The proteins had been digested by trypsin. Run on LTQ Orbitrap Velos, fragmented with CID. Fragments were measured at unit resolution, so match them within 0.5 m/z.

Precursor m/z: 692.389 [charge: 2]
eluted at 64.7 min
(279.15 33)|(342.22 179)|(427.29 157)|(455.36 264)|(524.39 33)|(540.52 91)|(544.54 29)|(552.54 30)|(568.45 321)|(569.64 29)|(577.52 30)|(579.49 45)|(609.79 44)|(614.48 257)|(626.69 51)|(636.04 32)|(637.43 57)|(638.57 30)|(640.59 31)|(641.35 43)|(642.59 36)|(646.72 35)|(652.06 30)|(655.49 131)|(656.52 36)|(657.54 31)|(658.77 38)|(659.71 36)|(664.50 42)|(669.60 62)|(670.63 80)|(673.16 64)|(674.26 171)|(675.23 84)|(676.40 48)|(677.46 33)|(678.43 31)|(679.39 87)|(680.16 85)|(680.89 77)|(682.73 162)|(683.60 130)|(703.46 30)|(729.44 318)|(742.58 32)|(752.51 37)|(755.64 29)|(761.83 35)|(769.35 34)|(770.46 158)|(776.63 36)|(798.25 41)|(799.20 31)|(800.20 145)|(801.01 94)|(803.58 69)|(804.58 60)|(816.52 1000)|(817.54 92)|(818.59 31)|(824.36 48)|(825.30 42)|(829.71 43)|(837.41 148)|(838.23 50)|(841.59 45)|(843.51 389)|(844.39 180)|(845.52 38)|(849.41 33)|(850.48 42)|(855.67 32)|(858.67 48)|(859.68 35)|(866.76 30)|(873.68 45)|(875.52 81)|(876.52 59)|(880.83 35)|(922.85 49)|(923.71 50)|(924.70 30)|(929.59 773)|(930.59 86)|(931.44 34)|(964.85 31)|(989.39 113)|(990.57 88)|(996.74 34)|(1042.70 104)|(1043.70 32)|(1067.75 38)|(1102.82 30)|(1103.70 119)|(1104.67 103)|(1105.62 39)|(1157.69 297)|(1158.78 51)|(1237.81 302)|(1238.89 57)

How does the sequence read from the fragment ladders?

The precursor is at m/z 692.389, its charge is 2+, and its neutral mass is 1382.763 Da.

Starting from water plus a proton (19.018), the y series reads from the C-terminus:
y(n) 614.48: +595.46 = an open gap
y(n) 729.44: +114.96 = D
y(n) 816.52: +87.08 = S
y(n) 929.59: +113.07 = L/I
y(n) 1042.70: +113.11 = L/I
y(n) 1157.69: +114.99 = D
What remains between the final y ion and the whole peptide (MH+)? 226.08 = a mass that would fit E + P, or L/I + L/I

b series (read from the N-terminus; start 1.007, a proton):
b(n) 342.22: +341.21 = an open gap
b(n) 455.36: +113.14 = L/I
b(n) 568.45: +113.09 = L/I
b(n) 655.49: +87.04 = S
b(n) 770.46: +114.97 = D
b(n) 996.74: +226.28 = a mass that would fit E + P, or L/I + L/I
b(n) 1067.75: +71.01 = A
b(n) 1237.81: +170.06 = a mass that would fit A + V, or G + L/I
Last b -> MH+ - H2O (whole peptide): 127.95 = K/Q

Sequence with mass gaps: {226.08}DLLSD{226.28}A{170.06}(K/Q). L is written for L/I.

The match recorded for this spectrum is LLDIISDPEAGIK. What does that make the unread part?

Gap 226.08 -> LL (226.168)
Gap 226.28 -> PE (226.095)
Gap 170.06 -> GI (170.106)
Calculated mass 1382.766 Da; observed 1382.763 Da.

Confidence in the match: 0.99
Labelled peaks:
b3 342.22
a4 427.29
b4 455.36
a5 540.52
b5 568.45
b5 isotope 569.64
y6 614.48
b6-H2O 637.43
b6-H2O isotope 638.57
b6 655.49
b6 isotope 656.52
y7 729.44
b7-H2O 752.51
b7 770.46
y8 816.52
y8 isotope 817.54
y9 929.59
y9 isotope 930.59
b9 996.74
y10 1042.70
y10 isotope 1043.70
b10 1067.75
y11 1157.69
y11 isotope 1158.78
b12 1237.81
b12 isotope 1238.89